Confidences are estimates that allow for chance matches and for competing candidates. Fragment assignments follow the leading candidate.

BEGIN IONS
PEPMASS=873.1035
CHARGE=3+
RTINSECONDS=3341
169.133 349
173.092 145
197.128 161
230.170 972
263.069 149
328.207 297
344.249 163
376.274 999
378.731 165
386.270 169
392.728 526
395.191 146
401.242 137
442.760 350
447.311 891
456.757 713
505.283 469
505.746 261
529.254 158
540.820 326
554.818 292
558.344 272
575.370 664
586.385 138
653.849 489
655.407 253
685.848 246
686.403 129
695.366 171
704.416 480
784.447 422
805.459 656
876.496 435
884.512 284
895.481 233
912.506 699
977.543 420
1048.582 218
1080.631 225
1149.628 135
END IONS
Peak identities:
| m/z | ion |
|---|---|
| 376.27 | y1 +K(tmt) |
| 447.31 | y2 +A |
| 575.37 | y3 +Q |
| 704.42 | y4 +E |
| 805.46 | y5 +T |
| 876.50 | y6 +A |
| 977.54 | y7 +T |
| 1048.58 | y8 +A |
| 1149.63 | y9 +T |
| 386.27 | b1 +(tmt)-R |
| 586.39 | b3 +SL |
| 505.75 | b6^2 +S(ph)EQ |
| 558.34 | y3-NH3 |
| 686.40 | y4-H2O |
| 655.41 | b4-H3PO4 |
| 328.21 | b4-H3PO4^2 |
| 784.45 | b5-H3PO4 |
| 392.73 | b5-H3PO4^2 |
| 912.51 | b6-H3PO4 |
| 456.76 | b6-H3PO4^2 |
| 505.28 | b7-H3PO4^2 |
| 554.82 | b8-H3PO4^2 |
| 685.85 | b10-H3PO4^2 |
| 169.13 | internal PV-CO |
| 173.09 | internal TA |
| 197.13 | internal PV |
| 263.07 | internal M(ox)D |
| 230.17 | intact tag |
Likeliest peptide: (tmt)-RSLS(ph)EQPVM(ox)DTATATEQAK(tmt) (good)
Chemical formula: C100[13C]8H184N27[15N]2O41PS
Calculated monoisotopic mass: 2616.2872 Da
Mass error: +0.6 ppm
Source protein: Negative elongation factor E (NELFE, P18615)
Location: 48-66
Organism: Homo sapiens
Measured neutral mass: 2616.289 Da
Order not shown by the fragments: S2-L3, S4-Q6, P7-D10

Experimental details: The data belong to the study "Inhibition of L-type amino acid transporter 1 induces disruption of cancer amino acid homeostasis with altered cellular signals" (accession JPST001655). The biological material was derived from Homo sapiens. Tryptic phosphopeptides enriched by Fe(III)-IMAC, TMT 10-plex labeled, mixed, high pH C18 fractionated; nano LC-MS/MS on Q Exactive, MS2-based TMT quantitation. Experimental condition: material: biliary tract cancer cells; strain: KKU-100; time: 15 min; extract: Fe(III)-IMAC phosphopeptide enrichment. Digestion: trypsin. The data come from Q Exactive.